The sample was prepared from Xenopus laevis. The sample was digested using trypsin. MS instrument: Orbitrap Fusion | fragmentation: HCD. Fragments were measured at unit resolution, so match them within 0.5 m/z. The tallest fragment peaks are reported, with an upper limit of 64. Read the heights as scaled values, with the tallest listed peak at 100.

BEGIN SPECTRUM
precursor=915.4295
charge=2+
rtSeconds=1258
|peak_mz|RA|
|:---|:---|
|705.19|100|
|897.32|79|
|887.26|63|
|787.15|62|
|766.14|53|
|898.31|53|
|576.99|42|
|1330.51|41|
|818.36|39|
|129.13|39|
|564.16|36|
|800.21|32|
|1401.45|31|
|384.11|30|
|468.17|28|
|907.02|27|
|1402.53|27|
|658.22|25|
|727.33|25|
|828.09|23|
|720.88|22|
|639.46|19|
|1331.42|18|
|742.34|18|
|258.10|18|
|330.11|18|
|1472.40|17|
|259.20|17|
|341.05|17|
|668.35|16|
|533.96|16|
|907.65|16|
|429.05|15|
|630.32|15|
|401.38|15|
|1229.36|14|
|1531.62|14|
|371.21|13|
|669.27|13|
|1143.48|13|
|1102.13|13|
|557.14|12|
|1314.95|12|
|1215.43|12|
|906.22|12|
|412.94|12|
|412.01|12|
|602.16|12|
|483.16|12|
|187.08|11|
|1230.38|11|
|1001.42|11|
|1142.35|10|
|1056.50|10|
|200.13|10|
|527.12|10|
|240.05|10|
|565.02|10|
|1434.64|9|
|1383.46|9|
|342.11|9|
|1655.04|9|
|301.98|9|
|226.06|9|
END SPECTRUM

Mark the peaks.
  564.16 y5
  727.33 y6 +Y
  828.09 y7 +T
  1142.35 y10 +SNL
  1229.36 y11 +S
  1330.51 y12 +T
  1401.45 y13 +A
  1472.40 y14 +A
  187.08 b2 +VS
  429.05 b5 +GNA
  129.13 y1-H2O
  258.10 y2-H2O
  1383.46 y13-H2O
  226.06 b3-H2O
  341.05 b4-NH3
  412.01 b5-NH3
  483.16 b6-NH3
  330.11 a4
  906.22 precursor-H2O^2
  565.02 y5+i
  1230.38 y11+i
  1331.42 y12+i
  1402.53 y13+i

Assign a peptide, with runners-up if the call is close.
VSGNAATSSNLTYSSNEK
Est. probability: 99%